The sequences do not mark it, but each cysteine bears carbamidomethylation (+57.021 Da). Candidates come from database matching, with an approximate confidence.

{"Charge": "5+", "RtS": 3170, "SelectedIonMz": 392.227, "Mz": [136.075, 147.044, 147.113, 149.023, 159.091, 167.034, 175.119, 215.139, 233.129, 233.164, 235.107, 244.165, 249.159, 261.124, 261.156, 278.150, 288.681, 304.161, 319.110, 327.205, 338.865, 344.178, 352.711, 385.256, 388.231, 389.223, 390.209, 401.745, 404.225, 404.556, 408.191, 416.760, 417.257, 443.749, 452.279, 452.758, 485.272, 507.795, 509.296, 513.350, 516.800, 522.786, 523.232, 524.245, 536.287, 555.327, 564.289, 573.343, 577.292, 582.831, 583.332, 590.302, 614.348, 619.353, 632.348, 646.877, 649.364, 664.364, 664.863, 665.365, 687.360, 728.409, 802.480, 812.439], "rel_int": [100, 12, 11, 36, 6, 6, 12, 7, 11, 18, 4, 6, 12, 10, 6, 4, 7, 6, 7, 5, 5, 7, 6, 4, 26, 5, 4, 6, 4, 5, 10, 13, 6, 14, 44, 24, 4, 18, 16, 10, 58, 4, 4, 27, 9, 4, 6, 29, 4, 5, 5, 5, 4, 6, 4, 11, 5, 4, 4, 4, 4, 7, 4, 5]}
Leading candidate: YLKPYFLEAYRPIRK (99%)
Modified residues: none
Molecular formula: C96H145N23O21
Theoretical neutral mass: 1956.0985 Da
Share of listed intensity explained: 50%
Bonds covered: 8 of 14
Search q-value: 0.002
Source protein: Transitional endoplasmic reticulum ATPase (VCP, P55072)
Measured neutral mass: 1956.099 Da
Termini: one end was not made by the enzyme
Ions assigned: 136.075 Y immonium, 147.113 y1, 233.129 int(PY-CO), 235.107 int(AY), 249.159 a2, 261.124 int(PY), 408.191 int(PYF), 416.760 y6^2, 452.279 y7^2, 485.272 b4-NH3, 507.795 y8-H2O^2, 513.350 y4, 516.800 y8^2, 536.287 int(KPYF), 573.343 y9^2, 646.877 y10^2, 665.365 b5, 728.409 y11^2, 812.439 b6

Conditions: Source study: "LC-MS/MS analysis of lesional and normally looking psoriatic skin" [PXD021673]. Sample source (organism): Homo sapiens. Punch biopsies homogenised in liquid nitrogen, SDC lysis with TCEP/chloroacetamide, trypsin digestion, SDB-RPS StageTip cleanup; nano-LC on C18 column (55 min gradient), Q Exactive Plus DDA with HCD, label-free MaxQuant quantification. Sample conditions: material: healthy skin; clinical group: healthy volunteer. The digesting enzyme was trypsin. How were the ions fragmented? By HCD.